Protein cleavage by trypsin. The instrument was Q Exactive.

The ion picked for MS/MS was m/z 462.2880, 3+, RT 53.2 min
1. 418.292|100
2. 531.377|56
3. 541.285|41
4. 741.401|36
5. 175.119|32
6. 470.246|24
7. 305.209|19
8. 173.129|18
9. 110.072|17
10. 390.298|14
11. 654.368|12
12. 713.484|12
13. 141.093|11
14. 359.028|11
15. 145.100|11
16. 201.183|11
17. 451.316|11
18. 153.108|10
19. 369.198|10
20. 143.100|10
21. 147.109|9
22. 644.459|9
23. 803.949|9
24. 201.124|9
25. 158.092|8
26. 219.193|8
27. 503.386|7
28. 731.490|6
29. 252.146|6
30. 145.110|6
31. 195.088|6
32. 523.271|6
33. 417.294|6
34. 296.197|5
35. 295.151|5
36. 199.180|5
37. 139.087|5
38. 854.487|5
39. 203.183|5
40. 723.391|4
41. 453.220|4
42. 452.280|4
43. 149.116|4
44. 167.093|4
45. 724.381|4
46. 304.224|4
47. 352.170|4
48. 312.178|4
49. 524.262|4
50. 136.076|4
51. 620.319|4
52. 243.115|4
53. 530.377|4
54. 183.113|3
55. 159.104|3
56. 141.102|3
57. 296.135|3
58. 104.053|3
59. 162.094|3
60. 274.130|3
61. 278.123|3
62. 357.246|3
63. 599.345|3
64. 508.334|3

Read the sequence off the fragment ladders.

The neutral mass of the precursor (m/z 462.2880, 3+) is 1383.842 Da.

y ions: C-terminus first, starting mass water plus a proton (19.018):
y1 175.119: +156.101 = R
y2 312.178: +137.059 = H
y3 369.198: +57.020 = G
y4 470.246: +101.048 = T
y5 541.285: +71.039 = A
y6 654.368: +113.083 = L/I
y7 741.401: +87.033 = S
y8 854.487: +113.086 = L/I
Beyond the last y ion, up to the whole peptide (MH+): 530.36 = perhaps L/I + L/I, after taking off the terminal +304.21

b series (read from the N-terminus; start 1.007, a proton):
b1 418.292: +417.285 = L/I with the terminal +304.21
b2 531.377: +113.085 = L/I
b3 644.459: +113.082 = L/I
b4 731.490: +87.031 = S

The matching sequence is (+304.21)-ILISLATGHR, which has a calculated mass of 1383.850 Da. These steps cannot tell L from I.

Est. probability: 0.99
Fragment annotation: 110.07 imm H; 158.09 y1-NH3; 167.09 internal-GH-CO; 173.13 internal-IS-CO; 175.12 y1; 183.11 internal-IS-H2O; 195.09 internal-GH; 201.12 internal-IS; 278.12 internal-TGH-H2O; 295.15 y2-NH3; 296.14 internal-TGH; 312.18 y2; 352.17 y3-NH3; 369.20 y3; 390.30 a1; 418.29 b1; 453.22 y4-NH3; 470.25 y4; 503.39 a2; 523.27 y5-H2O; 524.26 y5-NH3; 531.38 b2; 541.29 y5; 644.46 b3; 654.37 y6; 713.48 b4-H2O; 723.39 y7-H2O; 724.38 y7-NH3; 731.49 b4; 741.40 y7; 854.49 y8